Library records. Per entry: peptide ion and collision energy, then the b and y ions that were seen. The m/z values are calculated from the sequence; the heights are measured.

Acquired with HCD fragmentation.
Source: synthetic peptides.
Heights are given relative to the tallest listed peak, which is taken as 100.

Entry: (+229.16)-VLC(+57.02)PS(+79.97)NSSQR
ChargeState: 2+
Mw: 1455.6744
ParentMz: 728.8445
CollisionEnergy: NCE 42
peaks:
- {mz: 175.119, height: 51.0, assignment: "y1"}
- {mz: 303.178, height: 9.0, assignment: "y2"}
- {mz: 329.239, height: 100.0, assignment: "b1"}
- {mz: 390.210, height: 11.0, assignment: "y3"}
- {mz: 442.323, height: 64.0, assignment: "b2"}
- {mz: 477.242, height: 10.0, assignment: "y4"}
- {mz: 591.284, height: 9.0, assignment: "y5"}

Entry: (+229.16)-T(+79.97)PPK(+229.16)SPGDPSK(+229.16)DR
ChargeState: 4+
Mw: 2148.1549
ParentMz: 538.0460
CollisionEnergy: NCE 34
peaks:
- {mz: 175.119, height: 4.0, assignment: "y1"}
- {mz: 411.184, height: 12.0, assignment: "b1"}
- {mz: 416.248, height: 100.0, assignment: "y5²⁺"}
- {mz: 580.333, height: 13.0, assignment: "y12³⁺"}
- {mz: 659.022, height: 1.0, assignment: "b12³⁺"}
- {mz: 659.844, height: 21.0, assignment: "b8²⁺"}

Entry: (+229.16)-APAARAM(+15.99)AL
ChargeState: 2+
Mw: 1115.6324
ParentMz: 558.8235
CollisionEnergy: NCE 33
peaks:
- {mz: 132.102, height: 4.0, assignment: "y1"}
- {mz: 203.139, height: 9.0, assignment: "y2"}
- {mz: 301.207, height: 100.0, assignment: "b1"}
- {mz: 348.721, height: 20.0, assignment: "b5²⁺"}
- {mz: 350.174, height: 3.0, assignment: "y3"}
- {mz: 384.240, height: 4.0, assignment: "b6²⁺"}
- {mz: 408.723, height: 4.0, assignment: "y8²⁺"}
- {mz: 421.212, height: 1.0, assignment: "y4"}
- {mz: 457.758, height: 6.0, assignment: "b7²⁺"}
- {mz: 469.297, height: 6.0, assignment: "b3"}
- {mz: 493.276, height: 9.0, assignment: "b8²⁺"}
- {mz: 540.334, height: 6.0, assignment: "b4"}
- {mz: 816.440, height: 34.0, assignment: "y8"}

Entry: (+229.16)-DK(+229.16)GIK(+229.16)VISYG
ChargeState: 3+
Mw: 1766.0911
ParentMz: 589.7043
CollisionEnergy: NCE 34
peaks:
- {mz: 239.103, height: 64.0, assignment: "y2"}
- {mz: 326.135, height: 20.0, assignment: "y3"}
- {mz: 345.197, height: 100.0, assignment: "b1"}
- {mz: 351.731, height: 44.0, assignment: "b2²⁺"}
- {mz: 380.242, height: 20.0, assignment: "b3²⁺"}
- {mz: 436.784, height: 36.0, assignment: "b4²⁺"}
- {mz: 439.219, height: 8.0, assignment: "y4"}
- {mz: 615.413, height: 80.0, assignment: "b5²⁺"}
- {mz: 664.947, height: 80.0, assignment: "b6²⁺"}
- {mz: 711.958, height: 92.0, assignment: "y9²⁺"}
- {mz: 721.489, height: 56.0, assignment: "b7²⁺"}
- {mz: 759.477, height: 16.0, assignment: "b3"}
- {mz: 765.005, height: 48.0, assignment: "b8²⁺"}
- {mz: 895.545, height: 28.0, assignment: "y6"}
- {mz: 1065.651, height: 16.0, assignment: "y8"}

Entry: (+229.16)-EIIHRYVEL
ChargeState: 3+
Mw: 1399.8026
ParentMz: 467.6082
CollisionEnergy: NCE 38
peaks:
- {mz: 132.102, height: 44.0, assignment: "y1"}
- {mz: 359.213, height: 90.0, assignment: "b1"}
- {mz: 360.213, height: 19.0, assignment: "y3"}
- {mz: 361.724, height: 10.0, assignment: "b4²⁺"}
- {mz: 439.774, height: 100.0, assignment: "b5²⁺"}
- {mz: 472.297, height: 92.0, assignment: "b2"}
- {mz: 521.306, height: 42.0, assignment: "b6²⁺"}
- {mz: 521.806, height: 40.0, assignment: "y8²⁺"}
- {mz: 570.840, height: 23.0, assignment: "b7²⁺"}
- {mz: 585.381, height: 41.0, assignment: "b3"}
- {mz: 635.361, height: 23.0, assignment: "b8²⁺"}
- {mz: 679.377, height: 11.0, assignment: "y5"}
- {mz: 722.440, height: 11.0, assignment: "b4"}
- {mz: 816.436, height: 12.0, assignment: "y6"}

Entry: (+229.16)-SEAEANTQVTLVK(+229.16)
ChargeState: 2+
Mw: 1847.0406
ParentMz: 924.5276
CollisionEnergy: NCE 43
peaks:
- {mz: 317.202, height: 42.0, assignment: "b1"}
- {mz: 376.276, height: 92.0, assignment: "y1"}
- {mz: 446.245, height: 86.0, assignment: "b2"}
- {mz: 475.344, height: 38.0, assignment: "y2"}
- {mz: 517.282, height: 49.0, assignment: "b3"}
- {mz: 588.428, height: 14.0, assignment: "y3"}
- {mz: 646.325, height: 100.0, assignment: "b4"}
- {mz: 689.476, height: 24.0, assignment: "y4"}
- {mz: 717.362, height: 43.0, assignment: "b5"}
- {mz: 788.544, height: 12.0, assignment: "y5"}
- {mz: 831.405, height: 40.0, assignment: "b6"}
- {mz: 932.452, height: 17.0, assignment: "b7"}
- {mz: 1060.511, height: 26.0, assignment: "b8"}

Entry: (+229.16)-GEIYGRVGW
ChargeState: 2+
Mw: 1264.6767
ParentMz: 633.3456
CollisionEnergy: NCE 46
peaks:
- {mz: 205.097, height: 18.0, assignment: "y1"}
- {mz: 262.119, height: 25.0, assignment: "y2"}
- {mz: 287.192, height: 15.0, assignment: "b1"}
- {mz: 416.234, height: 100.0, assignment: "b2"}
- {mz: 453.256, height: 7.0, assignment: "b6²⁺"}
- {mz: 517.288, height: 2.0, assignment: "y4"}
- {mz: 529.318, height: 67.0, assignment: "b3"}
- {mz: 574.310, height: 6.0, assignment: "y5"}
- {mz: 692.382, height: 21.0, assignment: "b4"}
- {mz: 737.373, height: 6.0, assignment: "y6"}
- {mz: 749.403, height: 20.0, assignment: "b5"}
- {mz: 850.457, height: 11.0, assignment: "y7"}

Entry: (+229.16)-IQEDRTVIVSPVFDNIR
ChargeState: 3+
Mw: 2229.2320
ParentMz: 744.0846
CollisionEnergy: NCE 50
peaks:
- {mz: 175.119, height: 100.0, assignment: "y1"}
- {mz: 288.203, height: 16.0, assignment: "y2"}
- {mz: 343.254, height: 51.0, assignment: "b1"}
- {mz: 402.246, height: 75.0, assignment: "y3"}
- {mz: 436.245, height: 17.0, assignment: "b5²⁺"}
- {mz: 471.313, height: 37.0, assignment: "b2"}
- {mz: 486.769, height: 12.0, assignment: "b6²⁺"}
- {mz: 517.273, height: 6.0, assignment: "y4"}
- {mz: 536.303, height: 25.0, assignment: "b7²⁺"}
- {mz: 592.845, height: 24.0, assignment: "b8²⁺"}
- {mz: 600.355, height: 25.0, assignment: "b3"}
- {mz: 642.380, height: 11.0, assignment: "b9²⁺"}
- {mz: 664.341, height: 12.0, assignment: "y5"}
- {mz: 685.896, height: 8.0, assignment: "b10²⁺"}
- {mz: 715.382, height: 48.0, assignment: "b4"}
- {mz: 734.422, height: 4.0, assignment: "b11²⁺"}
- {mz: 763.410, height: 7.0, assignment: "y6"}
- {mz: 860.462, height: 15.0, assignment: "y7"}
- {mz: 871.484, height: 5.0, assignment: "b5"}
- {mz: 947.495, height: 13.0, assignment: "y8"}
- {mz: 1028.568, height: 4.0, assignment: "b16²⁺"}
- {mz: 1046.563, height: 9.0, assignment: "y9"}
- {mz: 1071.600, height: 5.0, assignment: "b7"}
- {mz: 1159.647, height: 6.0, assignment: "y10"}
- {mz: 1184.684, height: 4.0, assignment: "b8"}
- {mz: 1359.763, height: 3.0, assignment: "y12"}